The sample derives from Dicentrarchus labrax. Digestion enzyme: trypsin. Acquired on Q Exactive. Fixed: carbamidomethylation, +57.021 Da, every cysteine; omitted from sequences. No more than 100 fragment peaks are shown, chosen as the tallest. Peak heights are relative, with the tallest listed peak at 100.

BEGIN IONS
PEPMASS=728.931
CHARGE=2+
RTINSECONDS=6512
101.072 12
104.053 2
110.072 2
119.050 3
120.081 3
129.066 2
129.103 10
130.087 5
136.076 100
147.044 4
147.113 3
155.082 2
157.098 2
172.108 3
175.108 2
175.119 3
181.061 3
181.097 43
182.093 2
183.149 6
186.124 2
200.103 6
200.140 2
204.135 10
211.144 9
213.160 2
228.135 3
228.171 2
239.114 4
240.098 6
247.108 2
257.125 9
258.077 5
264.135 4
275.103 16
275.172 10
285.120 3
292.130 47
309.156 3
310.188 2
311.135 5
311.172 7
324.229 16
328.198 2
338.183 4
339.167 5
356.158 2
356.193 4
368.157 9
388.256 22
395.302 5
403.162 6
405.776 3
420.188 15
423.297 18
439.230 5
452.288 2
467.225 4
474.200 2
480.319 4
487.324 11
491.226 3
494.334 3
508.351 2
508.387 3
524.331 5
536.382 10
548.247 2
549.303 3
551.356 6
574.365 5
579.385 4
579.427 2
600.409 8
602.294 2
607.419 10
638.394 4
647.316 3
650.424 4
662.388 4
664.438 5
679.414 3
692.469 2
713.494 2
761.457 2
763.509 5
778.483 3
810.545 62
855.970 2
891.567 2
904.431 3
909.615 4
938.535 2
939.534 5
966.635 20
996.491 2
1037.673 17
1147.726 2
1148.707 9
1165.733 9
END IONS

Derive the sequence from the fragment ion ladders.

At charge 2+, a precursor m/z of 728.931 gives a neutral mass of 1455.847 Da.

y ladder, starting at 19.018 for water plus a proton, read from the C-terminus:
y1 147.113: +128.095 = K
y2 204.135: +57.022 = G
y3 275.172: +71.037 = A
y4 388.256: +113.084 = L/I
y5 487.324: +99.068 = V
y6 600.409: +113.085 = L/I
y7 713.494: +113.085 = L/I
y8 810.545: +97.051 = P
y9 909.615: +99.070 = V
y10 966.635: +57.020 = G
y11 1037.673: +71.038 = A
y12 1165.733: +128.060 = Q
Delta (MH+ - last y): 291.12 = a gap that could be Q + Y

b ions, from the N-terminus, starting at a proton (1.007):
b2 292.130: +291.123 = a gap that could be Q + Y
b3 420.188: +128.058 = Q
b4 491.226: +71.038 = A
b5 548.247: +57.021 = G
b6 647.316: +99.069 = V

Sequence with mass gaps: (291.123 Da)QAGVPLLVLAGK. Mass does not tell L from I, so L stands for either.

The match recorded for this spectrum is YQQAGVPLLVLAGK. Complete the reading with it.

YQ accounts for the 291.123 gap (calc. 291.122).
Peptide mass: 1455.845 Da (calculated).

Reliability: 99%
Ions assigned: 101.072 = imm Q, 129.066 = internal AG, 129.103 = y1-H2O, 130.087 = y1-NH3, 136.076 = imm Y, 147.113 = y1, 157.098 = internal GV, 172.108 = internal QA-CO, 183.149 = internal PL-CO, 186.124 = y2-H2O, 200.103 = internal QA, 204.135 = y2, 211.144 = internal PL, 213.160 = internal LV, 228.135 = internal AGV, 257.125 = internal QQ, 264.135 = a2, 275.103 = b2-NH3, 275.172 = y3, 292.130 = b2, 324.229 = internal PLL, 356.193 = internal QAGV, 388.256 = y4, 403.162 = b3-NH3, 405.776 = y8²⁺, 420.188 = b3, 423.297 = internal VPLL, 474.200 = b4-NH3, 487.324 = y5, 491.226 = b4, 536.382 = internal PLLVL, 548.247 = b5, 600.409 = y6, 607.419 = internal PLLVLA, 647.316 = b6, 713.494 = y7, 810.545 = y8, 909.615 = y9, 966.635 = y10, 1037.673 = y11, 1148.707 = y12-NH3, 1165.733 = y12